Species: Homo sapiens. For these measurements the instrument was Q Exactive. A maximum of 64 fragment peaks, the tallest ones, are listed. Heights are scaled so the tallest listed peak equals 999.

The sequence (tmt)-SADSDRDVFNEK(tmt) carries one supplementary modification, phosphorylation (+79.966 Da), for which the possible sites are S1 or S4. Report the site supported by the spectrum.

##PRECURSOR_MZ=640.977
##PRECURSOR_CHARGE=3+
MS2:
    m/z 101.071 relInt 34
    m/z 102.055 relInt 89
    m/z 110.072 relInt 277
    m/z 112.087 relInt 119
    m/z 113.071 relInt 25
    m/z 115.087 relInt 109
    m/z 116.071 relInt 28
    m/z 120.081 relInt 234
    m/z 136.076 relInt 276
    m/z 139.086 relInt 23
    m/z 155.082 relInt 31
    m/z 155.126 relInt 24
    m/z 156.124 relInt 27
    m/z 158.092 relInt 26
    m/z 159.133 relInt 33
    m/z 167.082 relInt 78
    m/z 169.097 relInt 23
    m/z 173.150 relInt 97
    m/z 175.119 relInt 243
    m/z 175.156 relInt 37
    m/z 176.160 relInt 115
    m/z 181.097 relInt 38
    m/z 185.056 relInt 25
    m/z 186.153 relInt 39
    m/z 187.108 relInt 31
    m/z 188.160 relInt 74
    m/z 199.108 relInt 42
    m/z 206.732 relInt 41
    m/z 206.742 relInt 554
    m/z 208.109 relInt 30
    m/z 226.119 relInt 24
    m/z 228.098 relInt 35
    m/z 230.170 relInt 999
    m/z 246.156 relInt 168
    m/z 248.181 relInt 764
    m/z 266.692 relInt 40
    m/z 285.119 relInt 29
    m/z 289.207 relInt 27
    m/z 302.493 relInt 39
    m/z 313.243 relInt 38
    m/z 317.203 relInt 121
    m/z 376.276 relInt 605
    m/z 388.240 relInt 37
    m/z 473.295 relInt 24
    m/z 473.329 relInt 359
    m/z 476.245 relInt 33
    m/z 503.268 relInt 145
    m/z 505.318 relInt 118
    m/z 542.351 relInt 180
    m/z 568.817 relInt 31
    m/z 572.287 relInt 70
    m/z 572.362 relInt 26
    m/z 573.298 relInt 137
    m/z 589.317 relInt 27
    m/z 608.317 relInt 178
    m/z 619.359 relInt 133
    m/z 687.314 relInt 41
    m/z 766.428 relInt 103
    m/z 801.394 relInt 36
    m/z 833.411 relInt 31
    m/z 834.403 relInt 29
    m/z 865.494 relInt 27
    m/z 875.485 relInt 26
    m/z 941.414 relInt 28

S4 bears the modification, and the peptide is (tmt)-SADS(ph)DRDVFNEK(tmt). Checked against b1 at 317.203, b2 at 388.240 and b3 at 503.268: S4 fits, no fit for S1.

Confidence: confident
Peak identities:
m/z 376.28: y1
m/z 505.32: y2
m/z 619.36: y3
m/z 766.43: y4
m/z 865.49: y5
m/z 568.82: y7++
m/z 317.20: b1
m/z 388.24: b2
m/z 503.27: b3
m/z 572.29: b4-H3PO4
m/z 687.31: b5-H3PO4
m/z 289.21: a1
m/z 608.32: precursor-H3PO4+++
m/z 102.06: E immonium
m/z 112.09: R-NH3 immonium
m/z 120.08: F immonium
m/z 230.17: cleaved tag